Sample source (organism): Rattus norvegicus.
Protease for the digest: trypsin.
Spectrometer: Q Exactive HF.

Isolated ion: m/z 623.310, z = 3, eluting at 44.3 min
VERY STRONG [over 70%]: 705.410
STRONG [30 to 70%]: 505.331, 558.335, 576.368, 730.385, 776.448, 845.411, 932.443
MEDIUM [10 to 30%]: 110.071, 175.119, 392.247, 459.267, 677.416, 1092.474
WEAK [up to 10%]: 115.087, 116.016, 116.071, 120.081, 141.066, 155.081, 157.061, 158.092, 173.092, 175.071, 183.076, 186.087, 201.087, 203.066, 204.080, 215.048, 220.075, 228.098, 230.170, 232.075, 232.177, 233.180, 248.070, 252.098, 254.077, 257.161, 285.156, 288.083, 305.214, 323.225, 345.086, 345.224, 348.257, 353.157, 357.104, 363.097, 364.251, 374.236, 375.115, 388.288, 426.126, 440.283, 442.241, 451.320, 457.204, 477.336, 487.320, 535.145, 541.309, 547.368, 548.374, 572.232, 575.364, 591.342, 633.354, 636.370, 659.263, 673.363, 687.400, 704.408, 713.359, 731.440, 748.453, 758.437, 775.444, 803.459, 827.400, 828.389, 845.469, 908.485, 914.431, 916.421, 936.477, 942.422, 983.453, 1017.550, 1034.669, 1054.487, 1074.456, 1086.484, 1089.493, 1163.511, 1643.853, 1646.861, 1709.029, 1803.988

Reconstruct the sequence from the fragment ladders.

For the precursor at m/z 623.310 in charge state 3+, the neutral mass is 1866.908 Da.

y series, read from the C-terminus, starting from water plus a proton (19.018):
y1 175.119: +156.101 = R
y3 345.224: +170.105 = a gap that could be A + V, or G + L/I
y4 459.267: +114.043 = N
y5 558.335: +99.068 = V
y6 673.363: +115.028 = D
y7 730.385: +57.022 = G
y8 845.411: +115.026 = D
y9 932.443: +87.032 = S
y10 1092.474: +160.031 = C(+57.02)
y11 1163.511: +71.037 = A
Delta mass, final y ion to intact peptide (MH+): 704.40 = an unresolved gap

b ladder from the N-terminus, baseline proton = 1.007:
b1 392.247: +391.240 = S with the terminal +304.21
b2 505.331: +113.084 = L/I
b3 576.368: +71.037 = A
b4 705.410: +129.042 = E
b5 776.448: +71.038 = A
b6 936.477: +160.029 = C(+57.02)

Putting the steps together: [TMTpro]-SLAEAC[Carbamidomethyl]SDGDVN[170.105 Da]R. This is not a full sequence. L = Leu or Ile.

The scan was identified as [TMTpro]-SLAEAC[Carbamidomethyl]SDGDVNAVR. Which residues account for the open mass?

The gap of 170.105 is AV, calculated 170.106.
Peptide mass: 1866.907 Da (calculated).

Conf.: very strong
Annotated peaks: 158.09 -> y1-NH3, 173.09 -> int. AE-CO, 175.07 -> int. SD-CO, 175.12 -> y1, 183.08 -> int. AE-H2O, 186.09 -> int. NA, 201.09 -> int. AE, 203.07 -> int. SD, 204.08 -> int. AC[Carbamidomethyl]-CO, 220.08 -> int. C[Carbamidomethyl]S-CO, 232.08 -> int. AC[Carbamidomethyl], 248.07 -> int. C[Carbamidomethyl]S, 257.16 -> y2-NH3, 285.16 -> int. VNA, 288.08 -> int. DGD, 305.21 -> intact tag, 345.09 -> int. C[Carbamidomethyl]SD-H2O, 345.22 -> y3, 363.10 -> int. C[Carbamidomethyl]SD, 364.25 -> a1, 375.12 -> int. SDGD, 392.25 -> b1, 442.24 -> y4-NH3, 459.27 -> y4, 477.34 -> a2, 487.32 -> b2-H2O, 505.33 -> b2, 541.31 -> y5-NH3, 548.37 -> a3, 558.34 -> y5, 576.37 -> b3, 673.36 -> y6, 677.42 -> a4, 687.40 -> b4-H2O, 705.41 -> b4, 713.36 -> y7-NH3, 730.39 -> y7, 748.45 -> a5, 758.44 -> b5-H2O, 776.45 -> b5, 827.40 -> y8-H2O, 828.39 -> y8-NH3, 845.41 -> y8, 908.49 -> a6, 914.43 -> y9-H2O, 932.44 -> y9, 936.48 -> b6, 1074.46 -> y10-H2O, 1092.47 -> y10, 1163.51 -> y11